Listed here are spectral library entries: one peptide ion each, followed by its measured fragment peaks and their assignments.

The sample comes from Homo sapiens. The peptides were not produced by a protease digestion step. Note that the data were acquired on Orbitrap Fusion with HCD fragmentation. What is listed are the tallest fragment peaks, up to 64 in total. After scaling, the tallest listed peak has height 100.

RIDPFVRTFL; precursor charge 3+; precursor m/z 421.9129
88.039 (rel. 2) <imm. D>
103.054 (rel. 2)
112.087 (rel. 11) <imm. R-NH3>
115.086 (rel. 4)
120.081 (rel. 97) <imm. F>
129.102 (rel. 2)
132.102 (rel. 18) <y1>
157.108 (rel. 6)
173.482 (rel. 2)
183.149 (rel. 3)
210.160 (rel. 2)
213.135 (rel. 4)
217.133 (rel. 4) <internal PF-CO>
219.149 (rel. 2)
221.128 (rel. 6) <internal TF-CO>
225.171 (rel. 11)
239.150 (rel. 10)
241.129 (rel. 2)
241.204 (rel. 9)
242.197 (rel. 8) <a2>
245.129 (rel. 3) <internal PF>
249.123 (rel. 4) <internal TF>
256.177 (rel. 4) <internal VR>
269.208 (rel. 5)
270.192 (rel. 9) <b2>
279.170 (rel. 4) <y2>
287.219 (rel. 2)
296.208 (rel. 3)
301.176 (rel. 4)
313.235 (rel. 7)
329.230 (rel. 2)
339.214 (rel. 3)
342.264 (rel. 4)
367.209 (rel. 5) <b3-H2O>
368.193 (rel. 7) <b3-NH3>
368.882 (rel. 4)
385.219 (rel. 82) <b3>
440.258 (rel. 5) <y7^2>
442.759 (rel. 13) <b7^2>
465.246 (rel. 2) <b4-NH3>
471.270 (rel. 3)
476.298 (rel. 7)
479.285 (rel. 6)
482.272 (rel. 78) <b4>
493.283 (rel. 12) <b8^2>
500.298 (rel. 2) <internal PFVR>
504.293 (rel. 4) <internal FVRT>
519.294 (rel. 4) <y4-NH3>
522.303 (rel. 10)
530.807 (rel. 2)
536.319 (rel. 34) <y4>
544.805 (rel. 4)
552.819 (rel. 13)
557.812 (rel. 2) <b9-H2O^2>
566.817 (rel. 56) <b9^2>
573.351 (rel. 4)
601.346 (rel. 9) <a5>
617.378 (rel. 2) <y5-H2O>
629.340 (rel. 30) <b5>
635.387 (rel. 100) <y5>
720.419 (rel. 7)
728.409 (rel. 3) <b6>
748.413 (rel. 3) <internal PFVRTF>
782.455 (rel. 14) <y6>
Confidence: very high, 99%